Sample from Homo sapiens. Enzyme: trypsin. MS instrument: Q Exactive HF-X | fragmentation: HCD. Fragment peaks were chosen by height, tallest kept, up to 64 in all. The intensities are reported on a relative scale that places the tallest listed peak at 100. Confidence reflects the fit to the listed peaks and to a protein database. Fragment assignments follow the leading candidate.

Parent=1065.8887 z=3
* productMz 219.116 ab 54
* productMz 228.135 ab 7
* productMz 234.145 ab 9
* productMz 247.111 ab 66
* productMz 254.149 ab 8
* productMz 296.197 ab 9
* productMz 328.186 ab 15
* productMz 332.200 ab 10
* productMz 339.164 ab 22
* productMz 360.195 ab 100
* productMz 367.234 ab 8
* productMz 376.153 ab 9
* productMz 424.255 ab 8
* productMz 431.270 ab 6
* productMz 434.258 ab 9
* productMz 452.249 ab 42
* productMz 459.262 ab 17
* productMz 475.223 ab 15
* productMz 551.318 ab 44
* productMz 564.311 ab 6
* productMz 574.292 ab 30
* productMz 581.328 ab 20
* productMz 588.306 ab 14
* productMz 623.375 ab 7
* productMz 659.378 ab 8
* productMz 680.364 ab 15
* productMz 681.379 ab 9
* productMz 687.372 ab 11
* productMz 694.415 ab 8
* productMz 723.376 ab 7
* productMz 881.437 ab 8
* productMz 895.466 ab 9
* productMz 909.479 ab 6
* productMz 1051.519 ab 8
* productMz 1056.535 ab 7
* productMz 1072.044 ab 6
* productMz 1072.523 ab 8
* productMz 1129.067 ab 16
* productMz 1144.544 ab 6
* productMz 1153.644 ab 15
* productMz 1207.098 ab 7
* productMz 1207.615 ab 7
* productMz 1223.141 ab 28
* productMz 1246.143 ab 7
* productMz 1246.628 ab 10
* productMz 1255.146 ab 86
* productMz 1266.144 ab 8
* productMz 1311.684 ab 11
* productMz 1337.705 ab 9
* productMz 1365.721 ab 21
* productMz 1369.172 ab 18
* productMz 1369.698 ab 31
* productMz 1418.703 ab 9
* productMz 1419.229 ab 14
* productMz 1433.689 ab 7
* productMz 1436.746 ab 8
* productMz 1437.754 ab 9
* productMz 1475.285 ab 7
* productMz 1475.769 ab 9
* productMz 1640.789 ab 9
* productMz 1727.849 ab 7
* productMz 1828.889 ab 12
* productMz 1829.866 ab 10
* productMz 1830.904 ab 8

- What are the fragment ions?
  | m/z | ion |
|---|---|
| 234.15 | y2 |
| 434.26 | y4 |
| 581.33 | y5 |
| 694.42 | y6 |
| 1153.64 | y10 |
| 1365.72 | y12 |
| 1436.75 | y13 |
| 1640.79 | y15 |
| 1727.85 | y16 |
| 1828.89 | y17 |
| 1072.04 | y20^2 |
| 1255.15 | y24^2 |
| 1311.68 | y25^2 |
| 1475.29 | y28^2 |
| 247.11 | b2 |
| 360.20 | b3 |
| 459.26 | b4 |
| 574.29 | b5 |
| 687.37 | b6 |
| 1830.90 | b18 |
| 564.31 | y5-NH3 |
| 1223.14 | y24-CH4SO^2 |
| 1246.14 | y24-H2O^2 |
| 1246.63 | y24-NH3^2 |
| 296.20 | b3-CH4SO |
| 623.38 | b6-CH4SO |
| 219.12 | a2 |
| 332.20 | a3 |
| 431.27 | a4 |
| 659.38 | a6 |
| 228.14 | internal IN |
| 254.15 | internal PGV |
| 328.19 | internal LVD |
| 367.23 | internal LPGV |
| 1437.75 | y13 isotope |

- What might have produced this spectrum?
  M(ox)VLVDLPGVINTVTSGM(ox)APDTKETIFSISK
Chance of being right: 0.99

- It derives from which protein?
  Dynamin-like GTPase OPA1, mitochondrial (OPA1, O60313), residues 394 to 423.